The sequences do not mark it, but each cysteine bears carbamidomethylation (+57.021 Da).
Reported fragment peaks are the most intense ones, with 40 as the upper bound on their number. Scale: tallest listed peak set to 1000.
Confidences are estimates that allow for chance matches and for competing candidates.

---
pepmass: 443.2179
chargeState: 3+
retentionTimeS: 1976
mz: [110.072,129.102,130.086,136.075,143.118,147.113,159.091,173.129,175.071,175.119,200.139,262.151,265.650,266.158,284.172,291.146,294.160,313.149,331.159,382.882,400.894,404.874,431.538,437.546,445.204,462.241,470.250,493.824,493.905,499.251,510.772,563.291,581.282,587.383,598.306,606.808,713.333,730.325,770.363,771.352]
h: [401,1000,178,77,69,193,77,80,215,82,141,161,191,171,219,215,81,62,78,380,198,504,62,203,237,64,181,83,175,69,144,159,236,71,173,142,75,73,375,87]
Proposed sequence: DSKNLGDQWHK
Confidence in the match: almost certain, 99%
Modifications: none
Molecular formula: C57H86N18O19
Precursor mass error: +0.2 ppm
Share of listed intensity explained: 71%
Backbone bonds with an ion: 10 of 10
Organism: Homo sapiens
Measured neutral mass: 1326.632 Da
Residues the ladder does not order: none
Assignments: 110.072 immonium H, 129.102 y1-18, 130.086 y1-17, 147.113 y1, 159.091 immonium W, 175.071 a2, 266.158 y2-18, 284.172 y2, 291.146 y4-17^2+, 313.149 b3-18, 331.159 b3, 404.874 y10^3+, 437.546 precursor-17^3+, 445.204 b4, 470.250 y3, 499.251 y8^2+, 563.291 y9^2+, 581.282 y4-17, 598.306 y4, 606.808 y10^2+, 713.333 y5, 730.325 b7, 770.363 y6

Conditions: The sample was taken from Homo sapiens. For digestion, trypsin was used. Fragmentation | HCD.